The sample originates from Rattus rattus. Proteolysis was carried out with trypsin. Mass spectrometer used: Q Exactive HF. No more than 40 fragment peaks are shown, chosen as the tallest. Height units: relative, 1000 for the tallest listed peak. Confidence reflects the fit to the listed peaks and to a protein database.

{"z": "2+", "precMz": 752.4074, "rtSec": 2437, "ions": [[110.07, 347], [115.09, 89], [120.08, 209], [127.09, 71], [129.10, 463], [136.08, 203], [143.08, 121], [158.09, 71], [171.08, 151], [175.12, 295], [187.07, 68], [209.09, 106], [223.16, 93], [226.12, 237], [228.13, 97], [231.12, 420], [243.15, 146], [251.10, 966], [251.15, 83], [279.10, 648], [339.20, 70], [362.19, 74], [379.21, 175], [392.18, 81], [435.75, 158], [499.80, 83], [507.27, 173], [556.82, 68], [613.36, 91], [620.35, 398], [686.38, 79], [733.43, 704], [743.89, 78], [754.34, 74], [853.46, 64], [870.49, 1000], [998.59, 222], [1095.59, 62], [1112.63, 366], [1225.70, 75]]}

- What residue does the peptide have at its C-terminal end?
  R, arginine.

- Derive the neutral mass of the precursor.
  From (m/z − 1.00728) × 2 we get 1502.800 Da.

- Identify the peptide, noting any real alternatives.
  #1 DYLNKHLLQGFR, probability 0.99

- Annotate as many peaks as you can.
  175.12 y1 | 379.21 y3 | 507.27 y4 | 620.35 y5 | 733.43 y6 | 870.49 y7 | 435.75 y7++ | 998.59 y8 | 499.80 y8++ | 1112.63 y9 | 556.82 y9++ | 613.36 y10++ | 279.10 b2 | 392.18 b3 | 158.09 y1-NH3 | 362.19 y3-NH3 | 853.46 y7-NH3 | 686.38 y11-NH3++ | 754.34 b6-NH3 | 251.10 a2 | 743.89 parent-NH3++ | 223.16 int(HL-CO) | 228.13 int(LN) | 243.15 int(NK) | 251.15 int(HL) | 110.07 H immonium | 120.08 F immonium | 136.08 Y immonium

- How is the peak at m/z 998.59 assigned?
  That's y8 at m/z 998.59, in other words the last 8 residues (KHLLQGFR), charge 1+.

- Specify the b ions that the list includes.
  b2 and b3.

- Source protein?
  Alpha-2-HS-glycoprotein (Ahsg, P24090, Rattus norvegicus), residues 46 to 57.

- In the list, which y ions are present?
  y1, y3, y4, y5, y6, y7, y8, y9 and y10.